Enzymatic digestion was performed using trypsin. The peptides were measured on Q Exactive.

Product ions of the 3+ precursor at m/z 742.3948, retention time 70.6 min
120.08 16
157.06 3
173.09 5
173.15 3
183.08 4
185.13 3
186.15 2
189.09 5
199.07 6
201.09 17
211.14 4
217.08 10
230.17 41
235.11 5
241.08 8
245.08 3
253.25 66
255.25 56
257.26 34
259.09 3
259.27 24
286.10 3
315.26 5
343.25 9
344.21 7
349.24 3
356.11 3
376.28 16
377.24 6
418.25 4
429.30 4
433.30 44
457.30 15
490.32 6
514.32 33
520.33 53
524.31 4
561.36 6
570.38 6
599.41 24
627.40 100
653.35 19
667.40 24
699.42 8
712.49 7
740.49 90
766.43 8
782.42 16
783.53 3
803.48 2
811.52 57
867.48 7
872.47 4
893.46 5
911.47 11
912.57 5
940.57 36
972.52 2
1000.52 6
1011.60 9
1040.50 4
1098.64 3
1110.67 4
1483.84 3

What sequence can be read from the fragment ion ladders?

At charge 3+, a precursor m/z of 742.3948 gives a neutral mass of 2224.163 Da.

With water plus a proton (19.018) as the starting point, the y ladder from the C-terminus reads:
y1 376.28: +357.26 = K(+229.16)
y2 433.30: +57.02 = G
y3 520.33: +87.03 = S
y4 667.40: +147.07 = F
y5 782.42: +115.02 = D
y6 911.47: +129.05 = E
y7 1040.50: +129.03 = E
End of the y ladder to MH+: 1184.67 = a gap, left open

b series, N-terminal residue first, counted from a proton (1.007):
b1 343.25: +342.24 = L/I with the terminal +229.16
b2 457.30: +114.05 = N
b3 514.32: +57.02 = G
b4 627.40: +113.08 = L/I
b5 740.49: +113.09 = L/I
b6 811.52: +71.03 = A
b7 940.57: +129.05 = E
b8 1011.60: +71.03 = A
b9 1098.64: +87.04 = S

Across the two ladders, b 1098.64 to the complement of y 1040.50: 87.04 = S

The spectrum matches [+229.1629]-LNGLLAEASSEEDFSGK[+229.1629], whose calculated mass is 2224.163 Da. The steps do not tell L from I, so the letters chosen there are not shown by the ladders.

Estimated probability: 0.99
Peak assignments: immonium F (120.08), int. AE-CO (173.09), int. AE-H2O (183.08), int. LA (185.13), int. SE-CO (189.09), int. SE-H2O (199.07), int. AE (201.09), int. SE (217.08), cleaved tag (230.17), int. FS (235.11), int. EE-H2O (241.08), int. ED (245.08), int. EE (259.09), a1 (315.26), b1 (343.25), y1 (376.28), a2 (429.30), y2 (433.30), b2 (457.30), b3 (514.32), y3 (520.33), a4 (599.41), b4 (627.40), y4 (667.40), a5 (712.49), b5 (740.49), y5 (782.42), a6 (783.53), b6 (811.52), y6-H2O (893.46), y6 (911.47), a7 (912.57), b7 (940.57), b8 (1011.60), y7 (1040.50), b9 (1098.64)
Probably co-isolated: [+229.1629]-STPINEEIPPLLEAGGK[+229.1629] (3+, m/z 741.76): b2 (418.25), y3 (490.32), y4 (561.36), y6 (803.48), b7 (1000.52), y9 (1110.67)